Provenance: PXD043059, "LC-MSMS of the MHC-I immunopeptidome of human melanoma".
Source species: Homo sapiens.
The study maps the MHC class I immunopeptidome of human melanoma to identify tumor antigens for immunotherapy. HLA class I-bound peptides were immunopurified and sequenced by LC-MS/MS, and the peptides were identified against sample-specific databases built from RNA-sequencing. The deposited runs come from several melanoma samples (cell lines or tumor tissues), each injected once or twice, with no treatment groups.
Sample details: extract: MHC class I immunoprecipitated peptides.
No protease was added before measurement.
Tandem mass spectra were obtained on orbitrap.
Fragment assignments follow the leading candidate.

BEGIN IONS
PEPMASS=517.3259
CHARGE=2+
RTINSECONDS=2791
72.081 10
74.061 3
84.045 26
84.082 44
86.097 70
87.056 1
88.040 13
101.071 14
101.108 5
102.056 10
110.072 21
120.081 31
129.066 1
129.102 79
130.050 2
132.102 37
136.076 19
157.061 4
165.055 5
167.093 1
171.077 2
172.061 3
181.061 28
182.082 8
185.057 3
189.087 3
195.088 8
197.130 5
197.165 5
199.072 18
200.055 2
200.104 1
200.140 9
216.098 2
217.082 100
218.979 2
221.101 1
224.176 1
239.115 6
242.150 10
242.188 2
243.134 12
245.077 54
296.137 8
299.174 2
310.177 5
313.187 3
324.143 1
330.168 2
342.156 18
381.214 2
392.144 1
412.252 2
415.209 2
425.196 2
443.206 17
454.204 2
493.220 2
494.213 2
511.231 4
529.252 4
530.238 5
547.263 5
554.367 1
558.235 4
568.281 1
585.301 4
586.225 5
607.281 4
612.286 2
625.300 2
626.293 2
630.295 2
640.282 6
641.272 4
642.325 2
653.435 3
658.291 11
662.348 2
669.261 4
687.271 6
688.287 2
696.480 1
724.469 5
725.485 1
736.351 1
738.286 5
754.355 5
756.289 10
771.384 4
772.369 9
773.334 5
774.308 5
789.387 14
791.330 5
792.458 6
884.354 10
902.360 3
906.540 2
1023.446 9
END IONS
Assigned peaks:
| m/z | ion |
|---|---|
| 182.082 | y1 |
| 310.177 | y2 |
| 381.214 | y3 |
| 792.458 | y7 |
| 242.188 | b2 |
| 554.367 | b5 |
| 653.435 | b6 |
| 724.469 | b7 |
| 662.348 | y6-NH3 |
| 224.176 | b2-H2O |
| 101.108 | a1 |
| 696.480 | a7 |
| 72.081 | V immonium |
| 84.045 | Q-NH3 immonium |
| 84.082 | K-NH3 immonium |
| 86.097 | L/I immonium |
| 101.071 | Q immonium |
| 136.076 | Y immonium |
First choice: KLLQAVAKY (strong, 90%)
Modifications: none; Molecular formula: C49H84N12O12; Monoisotopic mass: 1032.6332 Da; Error: +3.9 ppm; Source protein: snRNA-activating protein complex subunit 4 (SNAPC4, Q5SXM2); Protein's organism: Homo sapiens